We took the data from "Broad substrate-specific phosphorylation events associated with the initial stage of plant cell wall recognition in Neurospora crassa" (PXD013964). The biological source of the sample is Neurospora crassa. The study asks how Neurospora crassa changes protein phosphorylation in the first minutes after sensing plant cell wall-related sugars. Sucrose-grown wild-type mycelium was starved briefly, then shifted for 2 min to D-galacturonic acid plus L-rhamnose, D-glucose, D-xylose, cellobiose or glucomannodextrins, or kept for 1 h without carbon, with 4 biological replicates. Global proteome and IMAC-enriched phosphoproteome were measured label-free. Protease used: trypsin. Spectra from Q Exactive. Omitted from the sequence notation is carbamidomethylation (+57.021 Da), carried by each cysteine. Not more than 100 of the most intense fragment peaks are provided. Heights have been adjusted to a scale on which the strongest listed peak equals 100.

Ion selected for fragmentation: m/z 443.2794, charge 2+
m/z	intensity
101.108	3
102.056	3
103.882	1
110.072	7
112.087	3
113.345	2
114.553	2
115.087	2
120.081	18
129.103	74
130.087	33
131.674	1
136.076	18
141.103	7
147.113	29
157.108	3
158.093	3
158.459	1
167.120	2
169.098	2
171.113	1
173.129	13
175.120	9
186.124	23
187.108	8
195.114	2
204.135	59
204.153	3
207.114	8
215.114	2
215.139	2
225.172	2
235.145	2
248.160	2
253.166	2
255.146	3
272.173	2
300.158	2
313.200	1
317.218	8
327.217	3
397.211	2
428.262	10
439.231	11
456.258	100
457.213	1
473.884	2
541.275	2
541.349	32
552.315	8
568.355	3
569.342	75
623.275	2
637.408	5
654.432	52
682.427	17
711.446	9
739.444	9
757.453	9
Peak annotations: 147.113 [y1 +K], 204.135 [y2 +G], 317.218 [y3 +I], 327.217 [b3 +RLG], 456.258 [b4 +E], 569.342 [b5 +I], 682.427 [b6 +I], 739.444 [b7 +G], 129.103 [y1-H2O], 130.087 [y1-NH3], 186.124 [y2-H2O], 187.108 [y2-NH3], 711.446 [y7-H2O], 253.166 [b2-NH3], 439.231 [b4-NH3], 552.315 [b5-NH3], 428.262 [a4], 541.349 [a5], 654.432 [a6], 171.113 [internal LG], 300.158 [internal LGE], 101.108 [imm. K], 102.056 [imm. E], 112.087 [imm. R-NH3]
First choice: RLGEIIGK - high, 99%
Mods: none; Formula: C39H72N12O11; Mass error: -0.1 ppm; Cleavages seen: 5 of 7; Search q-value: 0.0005; Observed mass: 884.544 Da